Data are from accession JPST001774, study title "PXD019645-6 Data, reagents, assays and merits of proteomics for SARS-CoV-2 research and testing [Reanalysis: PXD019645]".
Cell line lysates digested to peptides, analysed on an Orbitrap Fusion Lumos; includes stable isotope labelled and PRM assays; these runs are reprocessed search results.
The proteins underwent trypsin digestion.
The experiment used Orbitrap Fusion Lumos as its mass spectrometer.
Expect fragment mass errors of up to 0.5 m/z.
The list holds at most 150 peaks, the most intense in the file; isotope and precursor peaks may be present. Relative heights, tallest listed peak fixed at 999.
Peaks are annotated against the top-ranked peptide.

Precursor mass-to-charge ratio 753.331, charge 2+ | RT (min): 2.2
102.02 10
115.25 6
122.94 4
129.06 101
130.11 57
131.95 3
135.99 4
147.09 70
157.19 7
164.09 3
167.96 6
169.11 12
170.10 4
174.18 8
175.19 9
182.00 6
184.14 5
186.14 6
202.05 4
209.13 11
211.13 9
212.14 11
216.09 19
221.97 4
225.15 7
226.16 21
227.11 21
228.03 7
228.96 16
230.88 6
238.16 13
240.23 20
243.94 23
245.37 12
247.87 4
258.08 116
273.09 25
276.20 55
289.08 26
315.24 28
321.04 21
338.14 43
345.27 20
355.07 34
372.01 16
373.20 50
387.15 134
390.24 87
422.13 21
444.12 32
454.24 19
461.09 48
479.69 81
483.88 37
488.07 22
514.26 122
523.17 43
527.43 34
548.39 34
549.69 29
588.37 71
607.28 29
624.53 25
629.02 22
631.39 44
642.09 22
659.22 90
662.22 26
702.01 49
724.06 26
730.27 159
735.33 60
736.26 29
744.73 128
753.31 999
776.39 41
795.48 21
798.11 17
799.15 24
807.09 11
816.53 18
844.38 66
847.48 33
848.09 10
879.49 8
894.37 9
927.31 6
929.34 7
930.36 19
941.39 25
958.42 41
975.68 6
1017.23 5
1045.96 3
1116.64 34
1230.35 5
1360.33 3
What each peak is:
  147.09 y1 +K
  276.20 y2 +E
  390.24 y3 +N
  461.09 y4 +A
  548.39 y5 +S
  662.22 y6 +N
  776.39 y7 +N
  847.48 y8 +A
  387.15 b3 +RDD
  588.37 b5 +NS
  659.22 b6 +A
  730.27 b7 +A
  844.38 b8 +N
  958.42 b9 +N
  479.69 b9++
  1116.64 b11 +SA
  373.20 y3-NH3
  941.39 b9-NH3
  631.39 a6
  129.06 a1 or y1-H2O
  744.73 precursor-H2O++
Proposed sequence: RDDNSAANNSANEK
Chance of being right: 0.99
Could also be: none close
Molecular formula: C56H92N22O27 | Matched intensity: 36% | Bond coverage: 10 of 13 | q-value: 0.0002 | Observed mass: 1504.647 Da | Residues whose order the peaks leave open: R1-D3, N4-S5